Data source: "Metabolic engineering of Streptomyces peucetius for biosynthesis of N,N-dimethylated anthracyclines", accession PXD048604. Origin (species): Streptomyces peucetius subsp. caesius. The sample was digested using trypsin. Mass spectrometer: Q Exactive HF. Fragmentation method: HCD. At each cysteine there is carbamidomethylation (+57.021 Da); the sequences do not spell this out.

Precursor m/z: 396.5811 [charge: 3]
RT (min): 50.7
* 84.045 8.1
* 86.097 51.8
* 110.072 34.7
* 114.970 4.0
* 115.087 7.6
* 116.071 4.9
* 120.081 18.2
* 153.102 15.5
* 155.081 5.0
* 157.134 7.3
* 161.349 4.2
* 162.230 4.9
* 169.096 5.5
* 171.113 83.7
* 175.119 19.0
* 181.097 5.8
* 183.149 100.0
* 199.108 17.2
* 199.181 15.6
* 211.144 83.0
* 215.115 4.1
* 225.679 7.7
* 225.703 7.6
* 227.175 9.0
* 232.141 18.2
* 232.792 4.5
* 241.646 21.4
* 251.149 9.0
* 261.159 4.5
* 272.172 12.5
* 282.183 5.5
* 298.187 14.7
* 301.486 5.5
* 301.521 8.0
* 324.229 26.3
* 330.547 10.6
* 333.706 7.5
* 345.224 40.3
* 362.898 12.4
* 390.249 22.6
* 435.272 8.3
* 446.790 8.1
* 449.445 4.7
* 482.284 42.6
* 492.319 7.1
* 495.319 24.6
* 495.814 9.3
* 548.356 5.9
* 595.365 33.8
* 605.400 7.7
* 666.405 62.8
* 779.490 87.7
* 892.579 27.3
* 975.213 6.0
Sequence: TPPLLALHLGR
Probability: 0.99
Modifications: none
Chemical formula: C55H94N16O13
Theoretical neutral mass: 1186.7186 Da
Intensity explained: 85%
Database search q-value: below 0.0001
From protein: Daunorubicin-doxorubicin polyketide synthase (dpsF, Q54811)
Location: 238-248
Order not shown by the fragments: none
Peak labels:
- immonium L/I, 86.097
- immonium H, 110.072
- a2, 171.113
- y1, 175.119
- b2-H2O, 181.097
- int. PL-CO, 183.149
- b2, 199.108
- int. LL-CO, 199.181
- int. PL, 211.144
- y2-NH3, 215.115
- int. LL, 227.175
- y2, 232.141
- y4 2+, 241.646
- int. LH, 251.149
- y5 2+, 298.187
- int. PLL, 324.229
- y9 3+, 330.547
- y6 2+, 333.706
- y3, 345.224
- y10 3+, 362.898
- y7 2+, 390.249
- int. LALH, 435.272
- y8 2+, 446.790
- y4, 482.284
- int. PPLLA, 492.319
- y9 2+, 495.319
- y5, 595.365
- int. PPLLAL, 605.400
- y6, 666.405
- y7, 779.490
- y8, 892.579